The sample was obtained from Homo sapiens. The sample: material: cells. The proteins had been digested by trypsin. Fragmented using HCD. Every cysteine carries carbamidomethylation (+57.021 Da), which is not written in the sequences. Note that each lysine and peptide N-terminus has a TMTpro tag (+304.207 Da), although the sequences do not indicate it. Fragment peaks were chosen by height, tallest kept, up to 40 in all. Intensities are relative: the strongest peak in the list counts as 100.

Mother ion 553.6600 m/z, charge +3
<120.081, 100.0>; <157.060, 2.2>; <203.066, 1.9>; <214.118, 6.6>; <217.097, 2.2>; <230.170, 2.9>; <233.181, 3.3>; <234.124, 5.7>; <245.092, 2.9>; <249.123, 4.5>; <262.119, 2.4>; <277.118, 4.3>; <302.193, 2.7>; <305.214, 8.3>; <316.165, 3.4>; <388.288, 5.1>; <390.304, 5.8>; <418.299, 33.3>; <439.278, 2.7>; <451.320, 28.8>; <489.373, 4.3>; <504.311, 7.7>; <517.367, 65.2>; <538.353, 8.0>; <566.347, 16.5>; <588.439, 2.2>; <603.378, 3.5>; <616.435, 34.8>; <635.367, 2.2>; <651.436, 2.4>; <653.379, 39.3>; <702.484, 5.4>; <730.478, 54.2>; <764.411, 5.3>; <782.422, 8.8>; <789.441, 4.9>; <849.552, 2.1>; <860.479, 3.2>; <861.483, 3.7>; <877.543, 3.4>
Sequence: LVVNFESDK - high, 99%
Modifications: only the fixed ones
Mass error: +2.7 ppm
Explained peaks:
451.320 y1
566.347 y2
653.379 y3
782.422 y4
418.299 b1
517.367 b2
616.435 b3
730.478 b4
877.543 b5
635.367 y3-18
764.411 y4-18
390.304 a1
489.373 a2
588.439 a3
702.484 a4
849.552 a5
203.066 internal SD
214.118 internal VN
234.124 internal NF-28
249.123 internal FE-28
262.119 internal NF
277.118 internal FE
120.081 imm F
305.214 cleaved tag
Probable co-eluting peptide: AQVADAFLSK, 3+, precursor 553.33. Ions: b2 504.311, y2 538.353, b3 603.378, y3 651.436, b5 789.441, b6 860.479